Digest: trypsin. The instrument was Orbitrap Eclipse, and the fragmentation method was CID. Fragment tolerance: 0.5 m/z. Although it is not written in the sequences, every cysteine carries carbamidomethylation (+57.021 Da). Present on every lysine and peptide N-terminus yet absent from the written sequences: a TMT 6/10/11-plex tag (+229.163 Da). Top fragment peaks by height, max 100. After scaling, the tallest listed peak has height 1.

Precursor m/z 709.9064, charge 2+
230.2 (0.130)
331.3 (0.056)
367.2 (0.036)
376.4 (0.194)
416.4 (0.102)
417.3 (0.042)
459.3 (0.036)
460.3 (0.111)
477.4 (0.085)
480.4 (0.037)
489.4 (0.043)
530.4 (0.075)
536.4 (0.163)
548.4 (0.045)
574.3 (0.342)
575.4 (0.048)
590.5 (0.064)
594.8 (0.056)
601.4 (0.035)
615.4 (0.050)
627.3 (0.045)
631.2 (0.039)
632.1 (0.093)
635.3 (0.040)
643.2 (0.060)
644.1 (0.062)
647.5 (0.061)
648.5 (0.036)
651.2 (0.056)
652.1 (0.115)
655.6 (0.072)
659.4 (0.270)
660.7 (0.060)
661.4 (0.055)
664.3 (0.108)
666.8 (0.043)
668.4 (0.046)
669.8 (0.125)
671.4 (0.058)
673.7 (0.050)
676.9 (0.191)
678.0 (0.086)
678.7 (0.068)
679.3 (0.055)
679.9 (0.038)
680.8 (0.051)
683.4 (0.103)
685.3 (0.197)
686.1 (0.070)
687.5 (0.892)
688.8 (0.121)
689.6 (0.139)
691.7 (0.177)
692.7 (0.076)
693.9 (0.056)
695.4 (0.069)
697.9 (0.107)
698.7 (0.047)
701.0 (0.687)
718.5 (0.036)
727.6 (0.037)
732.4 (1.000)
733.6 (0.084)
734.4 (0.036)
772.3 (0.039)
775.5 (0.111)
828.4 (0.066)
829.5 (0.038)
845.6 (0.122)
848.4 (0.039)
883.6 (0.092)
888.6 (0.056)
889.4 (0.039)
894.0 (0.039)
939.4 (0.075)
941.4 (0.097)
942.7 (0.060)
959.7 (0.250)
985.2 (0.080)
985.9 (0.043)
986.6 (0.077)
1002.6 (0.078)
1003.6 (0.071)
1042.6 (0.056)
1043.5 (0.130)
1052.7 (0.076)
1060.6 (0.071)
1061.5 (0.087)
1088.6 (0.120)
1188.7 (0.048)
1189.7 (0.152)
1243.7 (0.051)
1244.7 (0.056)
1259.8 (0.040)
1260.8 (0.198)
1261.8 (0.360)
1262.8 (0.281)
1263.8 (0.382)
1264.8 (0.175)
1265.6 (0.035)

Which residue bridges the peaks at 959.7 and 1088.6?
Measured gap 128.9 versus residue mass 129.0: a match to glutamate (E).

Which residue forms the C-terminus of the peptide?
Lysine, i.e. K.

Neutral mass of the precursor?
1417.798 Da; that is (m/z − 1.00728) times 2.

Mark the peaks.
y(1) = 376.4; y(2) = 536.4; y(4) = 732.4; y(5) = 845.6; y(6) = 959.7; y(7) = 1088.6; b(1) = 331.3; b(2) = 460.3; b(3) = 574.3; b(4) = 687.5; b(6) = 883.6; b(7) = 1043.5; a(4) = 659.4; precursor-H2O 2+ = 701.0; b(3) isotope = 575.4; y(4) isotope = 733.6

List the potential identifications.
TENIPVCK, 0.99